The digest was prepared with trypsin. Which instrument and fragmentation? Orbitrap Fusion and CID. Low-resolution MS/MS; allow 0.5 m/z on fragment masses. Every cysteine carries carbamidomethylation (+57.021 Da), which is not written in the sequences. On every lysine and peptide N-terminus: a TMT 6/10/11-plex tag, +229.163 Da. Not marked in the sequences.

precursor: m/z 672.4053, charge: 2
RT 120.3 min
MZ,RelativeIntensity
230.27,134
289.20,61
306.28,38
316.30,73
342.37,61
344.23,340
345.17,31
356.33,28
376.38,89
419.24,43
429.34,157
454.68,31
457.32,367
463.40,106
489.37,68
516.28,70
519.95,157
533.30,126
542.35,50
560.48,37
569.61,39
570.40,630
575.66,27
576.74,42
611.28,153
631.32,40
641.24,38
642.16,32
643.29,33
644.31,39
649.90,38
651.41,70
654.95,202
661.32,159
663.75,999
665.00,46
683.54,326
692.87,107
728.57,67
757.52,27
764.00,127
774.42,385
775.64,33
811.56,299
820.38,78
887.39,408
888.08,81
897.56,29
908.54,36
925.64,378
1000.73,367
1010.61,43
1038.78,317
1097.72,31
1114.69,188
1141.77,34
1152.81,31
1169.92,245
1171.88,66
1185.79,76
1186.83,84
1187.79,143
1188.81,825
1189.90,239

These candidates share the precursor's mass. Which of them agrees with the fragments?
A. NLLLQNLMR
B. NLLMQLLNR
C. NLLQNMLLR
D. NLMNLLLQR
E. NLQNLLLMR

Option: A; peptide: NLLLQNLMR. b and y ions with a match: 15 for A, 9 for B, 7 for C, 6 for D and 9 for E.

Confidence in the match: 0.99
Peaks accounted for: 289.20: y2-NH3; 306.28: y2; 316.30: a1; 344.23: b1; 419.24: y3; 429.34: a2; 457.32: b2; 516.28: y4-NH3; 533.30: y4; 542.35: a3; 570.40: b3; 644.31: y5-NH3; 661.32: y5; 663.75: parent-H2O 2+; 683.54: b4; 774.42: y6; 811.56: b5; 887.39: y7; 897.56: a6; 908.54: b6-NH3; 925.64: b6; 1000.73: y8; 1038.78: b7; 1141.77: a8; 1152.81: b8-NH3